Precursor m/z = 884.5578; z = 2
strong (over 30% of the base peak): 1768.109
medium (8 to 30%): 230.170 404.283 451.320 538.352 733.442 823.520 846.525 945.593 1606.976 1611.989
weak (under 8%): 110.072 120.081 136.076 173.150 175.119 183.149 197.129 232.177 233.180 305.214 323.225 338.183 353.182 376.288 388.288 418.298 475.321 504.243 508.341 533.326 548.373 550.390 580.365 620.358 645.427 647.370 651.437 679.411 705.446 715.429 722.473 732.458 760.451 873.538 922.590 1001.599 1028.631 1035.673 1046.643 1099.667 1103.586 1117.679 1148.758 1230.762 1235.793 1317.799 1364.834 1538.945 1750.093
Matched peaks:
mz,ion
305.214,whole tag
376.288,a1
404.283,b1
451.320,y1
533.326,b2
538.352,y2
620.358,b3
651.437,y3
705.446,y4-NH3
715.429,b4-H2O
722.473,y4
733.442,b4
823.520,y5
846.525,b5
922.590,y6
945.593,b6
1028.631,b7-H2O
1035.673,y7
1046.643,b7
1099.667,b8-H2O
1117.679,b8
1148.758,y8
1230.762,b9
1235.793,y9
1317.799,b10
1364.834,y10
1768.109,precursor
Rank 1: (tmtpro)-VESLLVTAISK(tmtpro)
Posterior probability: 99%
Elemental formula: C68[13C]14H144N14[15N]4O23; Monoisotopic mass: 1767.1003 Da; Precursor error: +0.4 ppm; Intensity explained: 70%; Cleavages seen: 10 of 10; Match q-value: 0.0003; Taxon: Python bivittatus; Stretches of unproven order: none

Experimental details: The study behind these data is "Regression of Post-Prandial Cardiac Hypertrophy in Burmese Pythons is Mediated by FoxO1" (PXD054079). Source species: Python bivittatus. Sample conditions: material: heart ventricle tissue; mixed: pooled feeding timepoints (TMT multiplex). The proteins underwent trypsin digestion. MS/MS acquired on Q Exactive HF-X. Fragment m/z values are singly charged equivalents where a charge could be assigned, and as recorded otherwise.